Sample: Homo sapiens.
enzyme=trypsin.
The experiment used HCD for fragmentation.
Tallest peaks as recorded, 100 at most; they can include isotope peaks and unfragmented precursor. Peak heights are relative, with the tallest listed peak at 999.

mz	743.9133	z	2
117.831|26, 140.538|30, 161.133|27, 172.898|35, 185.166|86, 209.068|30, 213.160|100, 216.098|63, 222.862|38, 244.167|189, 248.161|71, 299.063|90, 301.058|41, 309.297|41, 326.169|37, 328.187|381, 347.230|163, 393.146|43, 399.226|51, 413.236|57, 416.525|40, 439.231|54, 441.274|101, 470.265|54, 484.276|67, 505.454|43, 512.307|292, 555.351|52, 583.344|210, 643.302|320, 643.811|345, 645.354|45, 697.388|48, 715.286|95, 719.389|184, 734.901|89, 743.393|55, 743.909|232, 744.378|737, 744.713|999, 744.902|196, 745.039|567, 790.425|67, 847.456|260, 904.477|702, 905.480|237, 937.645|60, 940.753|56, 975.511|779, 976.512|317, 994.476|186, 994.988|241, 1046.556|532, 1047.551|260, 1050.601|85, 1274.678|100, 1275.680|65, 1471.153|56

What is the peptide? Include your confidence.
1) LVDLAAGGATAAEVTK	confident

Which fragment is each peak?
185.17: a2, 213.16: b2, 248.16: y2, 328.19: b3, 347.23: y3, 399.23: int. VDLA, 441.27: b4, 512.31: b5, 555.35: a6, 583.34: b6, 697.39: b8, 719.39: y7, 734.90: p-H2O(2+), 743.91: p(2+), 790.43: y8, 847.46: y9, 904.48: y10, 905.48: y10+i, 975.51: y11, 976.51: y11+i, 1046.56: y12, 1047.55: y12+i, 1274.68: y14, 1275.68: y14+i

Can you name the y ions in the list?
y2, y3, y7, y8, y9, y10, y11, y12 and y14.

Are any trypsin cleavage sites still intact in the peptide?
No.

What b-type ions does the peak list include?
b2, b3, b4, b5, b6 and b8.